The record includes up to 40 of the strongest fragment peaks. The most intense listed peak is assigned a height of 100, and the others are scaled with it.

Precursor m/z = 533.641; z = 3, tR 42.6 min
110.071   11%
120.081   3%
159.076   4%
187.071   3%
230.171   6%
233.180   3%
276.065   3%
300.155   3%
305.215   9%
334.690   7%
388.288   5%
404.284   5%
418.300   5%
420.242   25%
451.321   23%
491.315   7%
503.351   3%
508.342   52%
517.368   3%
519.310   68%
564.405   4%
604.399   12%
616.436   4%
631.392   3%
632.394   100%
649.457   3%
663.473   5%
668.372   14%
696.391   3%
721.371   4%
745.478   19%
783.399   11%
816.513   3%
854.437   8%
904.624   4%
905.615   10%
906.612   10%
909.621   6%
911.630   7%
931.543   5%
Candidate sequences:
1. [TMTpro]-DVIIADC[Carbamidomethyl]GK[TMTpro] (confidence 99%)
Chemical formula: C57[13C]14H121N13[15N]4O21S
Bond coverage: 8 of 8
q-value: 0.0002
Organism: Homo sapiens
Neutral mass: 1597.901 Da
Residues the ladder does not order: none
Labelled peaks: 159.08 internal-AD-CO, 187.07 internal-AD, 276.07 internal-DC[Carbamidomethyl], 300.16 internal-IAD, 305.22 tag ion, 334.69 y3++, 420.24 b1, 451.32 y1, 491.32 a2, 508.34 y2, 519.31 b2, 604.40 a3, 632.39 b3, 668.37 y3, 745.48 b4, 783.40 y4, 816.51 b5, 854.44 y5, 931.54 b6

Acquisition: The sample was sourced from Homo sapiens. Recorded for this sample: material: cells. Enzymatic digestion was performed using trypsin. Fragmentation was done with HCD.